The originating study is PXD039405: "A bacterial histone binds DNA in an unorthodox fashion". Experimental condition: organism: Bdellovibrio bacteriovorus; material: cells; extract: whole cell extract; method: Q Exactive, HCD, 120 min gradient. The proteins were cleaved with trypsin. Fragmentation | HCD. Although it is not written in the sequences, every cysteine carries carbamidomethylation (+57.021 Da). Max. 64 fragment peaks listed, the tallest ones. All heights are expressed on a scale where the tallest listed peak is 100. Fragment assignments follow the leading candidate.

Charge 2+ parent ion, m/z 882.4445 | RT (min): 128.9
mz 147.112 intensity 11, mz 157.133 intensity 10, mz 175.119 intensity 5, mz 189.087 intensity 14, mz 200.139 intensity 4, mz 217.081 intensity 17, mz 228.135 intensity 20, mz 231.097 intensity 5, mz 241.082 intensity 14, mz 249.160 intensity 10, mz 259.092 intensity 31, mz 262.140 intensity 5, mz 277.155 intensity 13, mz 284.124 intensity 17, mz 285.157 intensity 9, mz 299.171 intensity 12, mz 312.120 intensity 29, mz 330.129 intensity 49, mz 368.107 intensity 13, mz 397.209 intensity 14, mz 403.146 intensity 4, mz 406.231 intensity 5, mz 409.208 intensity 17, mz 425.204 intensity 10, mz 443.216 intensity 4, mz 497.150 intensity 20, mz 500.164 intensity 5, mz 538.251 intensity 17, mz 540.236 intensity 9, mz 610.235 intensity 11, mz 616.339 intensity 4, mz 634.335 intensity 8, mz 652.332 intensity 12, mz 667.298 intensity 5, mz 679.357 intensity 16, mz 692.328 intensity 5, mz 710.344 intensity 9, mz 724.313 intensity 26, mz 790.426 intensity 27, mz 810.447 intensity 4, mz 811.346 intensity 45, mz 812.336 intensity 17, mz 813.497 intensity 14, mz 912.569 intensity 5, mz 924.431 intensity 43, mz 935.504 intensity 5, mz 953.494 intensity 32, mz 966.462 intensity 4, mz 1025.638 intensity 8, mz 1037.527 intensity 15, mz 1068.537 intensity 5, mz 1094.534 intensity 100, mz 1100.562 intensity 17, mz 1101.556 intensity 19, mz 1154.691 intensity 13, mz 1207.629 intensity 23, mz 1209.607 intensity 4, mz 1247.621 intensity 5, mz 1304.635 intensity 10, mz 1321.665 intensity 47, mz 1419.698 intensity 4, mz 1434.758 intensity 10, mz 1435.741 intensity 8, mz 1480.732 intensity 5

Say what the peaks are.
ion	m/z
y1+	147.11
y2+	262.14
y3+	409.21
y4+	538.25
y5+	667.30
y6+	724.31
y7+	811.35
y8+	924.43
y9+	1037.53
y10+	1094.53
y11+	1207.63
y12+	1321.67
y13+	1434.76
b2+	259.09
b3+	330.13
b4+	443.22
y12-NH3+	1304.64
b2-H2O+	241.08
b3-H2O+	312.12
b4-H2O+	425.20
b5-NH3+	540.24
b6-H2O+	652.33
b7-NH3+	710.34
b12-NH3+	1209.61
a2+	231.10
int IN-CO	200.14
int IN	228.14
int NLG	285.16
int AIN	299.17
int SGEE	403.15

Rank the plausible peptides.
EEAINLGLLSGEEFDK [90%]

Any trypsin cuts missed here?
None present.

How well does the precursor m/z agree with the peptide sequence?
Theory gives m/z 882.4385; the error is then +6.8 ppm.